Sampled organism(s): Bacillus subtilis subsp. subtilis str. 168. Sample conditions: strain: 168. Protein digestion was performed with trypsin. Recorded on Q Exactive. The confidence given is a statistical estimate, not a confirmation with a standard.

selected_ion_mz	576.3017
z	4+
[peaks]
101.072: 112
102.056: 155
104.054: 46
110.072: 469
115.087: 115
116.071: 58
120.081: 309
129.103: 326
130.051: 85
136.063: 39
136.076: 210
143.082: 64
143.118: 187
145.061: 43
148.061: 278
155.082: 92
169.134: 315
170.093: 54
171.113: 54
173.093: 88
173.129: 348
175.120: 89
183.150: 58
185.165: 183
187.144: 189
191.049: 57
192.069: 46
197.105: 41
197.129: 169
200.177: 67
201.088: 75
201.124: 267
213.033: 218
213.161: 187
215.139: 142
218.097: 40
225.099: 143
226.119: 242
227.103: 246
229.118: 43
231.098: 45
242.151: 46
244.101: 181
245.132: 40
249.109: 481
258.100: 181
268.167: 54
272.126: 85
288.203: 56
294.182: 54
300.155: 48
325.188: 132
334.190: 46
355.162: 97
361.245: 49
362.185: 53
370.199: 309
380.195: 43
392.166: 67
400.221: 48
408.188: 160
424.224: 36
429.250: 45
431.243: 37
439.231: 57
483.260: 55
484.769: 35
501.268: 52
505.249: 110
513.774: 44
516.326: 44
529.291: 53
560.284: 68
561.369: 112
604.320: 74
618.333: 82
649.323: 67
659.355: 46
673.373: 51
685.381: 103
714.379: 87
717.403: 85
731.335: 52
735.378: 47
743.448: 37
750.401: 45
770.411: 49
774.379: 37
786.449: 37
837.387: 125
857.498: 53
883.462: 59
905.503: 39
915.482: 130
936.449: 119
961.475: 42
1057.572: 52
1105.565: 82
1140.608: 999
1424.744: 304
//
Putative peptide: IPYMLVVGDQEAENGAVNVRK (90%)
Mods: none | Elemental formula: C100H164N28O32S | Calculated mass: 2301.1787 Da | Mass error: -0.4 ppm | Matched intensity: 13% | Bonds covered: 7 of 20 | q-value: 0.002 | Protein match: Threonine--tRNA ligase 1 (thrS, P18255) | Organism: Bacillus subtilis
Assigned peaks: 101.072 -> immonium Q, 102.056 -> immonium E, 104.054 -> immonium M, 129.103 -> y1-H2O, 136.076 -> immonium Y, 183.150 -> a2, 429.250 -> y8 2+, 484.769 -> y9-H2O 2+, 505.249 -> b4, 516.326 -> y4, 529.291 -> y10 2+, 618.333 -> b5, 649.323 -> y12-NH3 2+, 717.403 -> b6, 743.448 -> y7, 857.498 -> y8, 1057.572 -> y10